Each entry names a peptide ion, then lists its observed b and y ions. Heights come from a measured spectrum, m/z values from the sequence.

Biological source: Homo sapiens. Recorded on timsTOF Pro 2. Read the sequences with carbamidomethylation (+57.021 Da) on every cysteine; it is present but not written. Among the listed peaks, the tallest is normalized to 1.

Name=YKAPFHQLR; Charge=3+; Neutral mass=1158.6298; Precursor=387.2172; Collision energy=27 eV
      peak    Ion m/z     Height annotation
         1     277.16      0.763     y(4)++
         2     363.20      0.580       b(3)
         3     399.22      0.645     y(6)++
         4     416.26      0.781       y(3)
         5     434.74      0.130     y(7)++
         6     553.32      0.977       y(4)
         7     700.39      1.000       y(5)
         8     797.44      0.894       y(6)
         9     868.48      0.225       y(7)

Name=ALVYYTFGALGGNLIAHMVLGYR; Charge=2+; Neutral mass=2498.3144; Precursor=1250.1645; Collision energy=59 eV
      peak    Ion m/z     Height annotation
         1     284.20      1.000       b(3)
         2     338.18      0.760       y(2)
         3     395.20      0.740       y(3)
         4     447.26      0.570       b(4)
         5     607.36      0.510       y(5)
         6     610.32      0.500       b(5)
         7     711.37      0.500       b(6)
         8     858.44      0.550       b(7)
         9     875.46      0.760       y(7)
        10     915.46      0.740       b(8)
        11     946.49      0.580       y(8)
        12     986.50      0.560       b(9)
        13    1099.58      0.110      b(10)
        14    1343.73      0.390      y(12)
        15    1400.75      0.270      y(13)

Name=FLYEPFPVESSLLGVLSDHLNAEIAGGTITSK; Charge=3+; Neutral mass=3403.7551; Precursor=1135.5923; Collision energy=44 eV
      peak    Ion m/z     Height annotation
         1     261.16      0.266       b(2)
         2     424.22      0.266       b(3)
         3     524.29      0.211    y(11)++
         4     553.27      1.000       b(4)
         5     650.32      0.237       b(5)
         6     663.37      0.156       y(7)
         7     706.38      0.399    y(14)++
         8     797.39      0.182       b(6)
         9     807.41      0.240    y(16)++
        10     942.00      0.399    y(19)++
        11     993.51      0.214       b(8)
        12     998.54      0.257    y(20)++
        13    1098.60      0.257    y(22)++
        14    1122.55      0.064       b(9)
        15    1161.61      0.095      y(12)
        16    1206.63      0.176    y(24)++
        17    1256.17      0.199    y(25)++
        18    1304.70      0.223    y(26)++
        19    1378.23      0.118    y(27)++
        20    1426.76      0.179    y(28)++
        21    1491.28      0.139    y(29)++

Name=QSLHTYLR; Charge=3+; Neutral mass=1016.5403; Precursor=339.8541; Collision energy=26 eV
      peak    Ion m/z     Height annotation
         1     288.20      0.326       y(2)
         2     345.19      0.154     y(5)++
         3     445.25      0.307     y(7)++
         4     451.27      0.191       y(3)
         5     552.31      1.000       y(4)
         6     689.37      0.122       y(5)

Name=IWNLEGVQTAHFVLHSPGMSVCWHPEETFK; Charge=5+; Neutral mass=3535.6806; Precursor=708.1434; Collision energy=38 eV
      peak    Ion m/z     Height annotation
         1     300.17      0.257       b(2)
         2     375.69      0.046     y(6)++
         3     414.21      0.346       b(3)
         4     524.27      0.270       y(4)
         5     527.30      0.375       b(4)
         6     537.26      0.375     y(8)++
         7     617.27      0.291     y(9)++
         8     653.31      0.544       y(5)
         9     656.34      0.388       b(5)
        10     710.32      1.000    y(11)++
        11     713.36      0.198       b(6)
        12     750.37      0.207       y(6)
        13     804.35      0.490    y(13)++
        14     812.43      0.186       b(7)
        15     852.88      0.536    y(14)++
        16     887.43      0.165       y(7)
        17     896.40      0.671    y(15)++
        18     964.92      0.418    y(16)++
        19    1073.51      0.139       y(8)
        20    1213.06      0.346    y(20)++
        21    1233.54      0.038       y(9)
        22    1419.64      0.540      y(11)

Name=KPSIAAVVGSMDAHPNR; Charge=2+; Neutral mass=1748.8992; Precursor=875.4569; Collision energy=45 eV
      peak    Ion m/z     Height annotation
         1     386.21      0.664       y(3)
         2     426.27      0.847       b(4)
         3     497.31      0.466       b(5)
         4     523.27      0.504       y(4)
         5     568.35      1.000       b(6)
         6     594.31      0.664       y(5)
         7     766.48      0.374       b(8)
         8     984.43      0.344       y(9)
         9    1083.50      0.252      y(10)
        10    1156.60      0.069      b(12)

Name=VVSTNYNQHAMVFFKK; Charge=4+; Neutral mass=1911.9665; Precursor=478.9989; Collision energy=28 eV
      peak    Ion m/z     Height annotation
         1     422.28      0.642       y(3)
         2     504.28      0.734     y(8)++
         3     569.34      0.899       y(4)
         4     623.29      0.688    b(11)++
         5     625.33      0.670    y(10)++
         6     668.41      0.532       y(5)
         7     706.86      1.000    y(11)++
         8     763.88      0.707    y(12)++
         9     799.45      0.596       y(6)
        10     857.92      0.651    y(14)++
        11     870.49      0.092       y(7)
        12    1007.55      0.395       y(8)
        13    1114.53      0.385      b(10)

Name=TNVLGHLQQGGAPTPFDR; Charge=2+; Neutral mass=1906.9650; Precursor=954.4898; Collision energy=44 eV
      peak    Ion m/z     Height annotation
         1     315.17      0.766       b(3)
         2     622.33      0.532       b(6)
         3     732.37      0.685       y(6)
         4     735.41      0.648       b(7)
         5     803.40      0.252       y(7)
         6     860.43      0.613       y(8)
         7     863.47      1.000       b(8)
         8    1173.56      0.478      y(11)
         9    1286.65      0.099      y(12)

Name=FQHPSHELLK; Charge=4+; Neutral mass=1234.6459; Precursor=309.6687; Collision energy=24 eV
      peak    Ion m/z     Height annotation
         1     276.13      1.000       b(2)
         2     413.19      0.523       b(3)
         3     502.32      0.966       y(4)
         4     639.38      0.625       y(5)
         5     726.41      0.750       y(6)
         6     823.47      0.625       y(7)
         7     976.46      0.920       b(8)

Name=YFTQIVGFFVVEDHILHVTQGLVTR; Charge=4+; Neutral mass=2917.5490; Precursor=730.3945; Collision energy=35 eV
      peak    Ion m/z     Height annotation
         1     311.14      0.270       b(2)
         2     375.24      0.481       y(3)
         3     505.79      0.584     y(9)++
         4     540.25      0.195       b(4)
         5     545.34      0.535       y(5)
         6     653.33      0.794       b(5)
         7     673.40      0.292       y(6)
         8     744.92      1.000    y(13)++
         9     752.40      0.368       b(6)
        10     774.45      0.330       y(7)
        11     809.42      0.049       b(7)
        12     809.44      0.687    y(14)++
        13     858.97      0.660    y(15)++
        14     873.52      0.281       y(8)
        15     908.51      0.503    y(16)++
        16     982.04      0.487    y(17)++
        17    1010.57      0.054       y(9)
        18    1055.58      0.389    y(18)++
        19    1084.09      0.389    y(19)++
        20    1123.66      0.324      y(10)
        21    1133.62      0.389    y(20)++
        22    1190.16      0.492    y(21)++
        23    1202.62      0.260      b(10)
        24    1488.83      0.368      y(13)